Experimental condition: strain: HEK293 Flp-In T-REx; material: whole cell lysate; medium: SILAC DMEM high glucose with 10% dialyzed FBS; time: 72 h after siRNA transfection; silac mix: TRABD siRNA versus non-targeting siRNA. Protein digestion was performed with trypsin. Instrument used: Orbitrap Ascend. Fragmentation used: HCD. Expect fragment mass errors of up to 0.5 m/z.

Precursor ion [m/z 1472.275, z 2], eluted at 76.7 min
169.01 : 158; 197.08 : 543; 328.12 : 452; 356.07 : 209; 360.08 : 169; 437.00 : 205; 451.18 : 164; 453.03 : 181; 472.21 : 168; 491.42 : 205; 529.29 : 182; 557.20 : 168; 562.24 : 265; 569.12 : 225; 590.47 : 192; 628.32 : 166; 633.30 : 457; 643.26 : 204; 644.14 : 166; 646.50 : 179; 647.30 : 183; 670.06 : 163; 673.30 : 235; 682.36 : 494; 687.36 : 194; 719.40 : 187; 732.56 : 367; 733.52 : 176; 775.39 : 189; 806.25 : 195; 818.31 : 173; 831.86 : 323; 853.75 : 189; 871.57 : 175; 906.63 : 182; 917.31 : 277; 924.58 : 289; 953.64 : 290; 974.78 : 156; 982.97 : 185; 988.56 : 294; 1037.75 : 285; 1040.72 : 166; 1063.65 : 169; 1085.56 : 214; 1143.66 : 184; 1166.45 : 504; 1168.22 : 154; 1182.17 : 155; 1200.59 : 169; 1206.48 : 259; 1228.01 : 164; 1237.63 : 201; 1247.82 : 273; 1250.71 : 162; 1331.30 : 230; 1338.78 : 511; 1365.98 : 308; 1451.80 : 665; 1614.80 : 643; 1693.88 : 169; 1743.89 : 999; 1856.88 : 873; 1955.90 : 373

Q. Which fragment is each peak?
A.
569.12: y6
682.36: y7
924.58: y9
1037.75: y10
1166.45: y11
1237.63: y12
1338.78: y13
1451.80: y14
1614.80: y15
1743.89: y16
1856.88: y17
1955.90: y18
356.07: b5
453.03: b6
917.31: b10
988.56: b11
1200.59: b13
1040.72: y20-H2O++
328.12: a5
687.36: a8
818.31: a9

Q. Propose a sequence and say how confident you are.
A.
  VGAGAPVYMAAVLEYLTAEILELAGNAAR[Label:13C(6)15N(4)] (99%)

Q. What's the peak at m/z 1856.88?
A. m/z 1856.88 is y17: the last 17 residues (LEYLTAEILELAGNAAR), charge 1+.

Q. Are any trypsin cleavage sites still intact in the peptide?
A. Missed sites: 0.

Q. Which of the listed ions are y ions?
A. y6, y7, y9, y10, y11, y12, y13, y14, y15, y16, y17 and y18.

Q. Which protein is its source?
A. Histone H2A type 2-A (H2AC18, Q6FI13), residues 44 to 72; the same sequence is also encoded elsewhere (other genes: 1).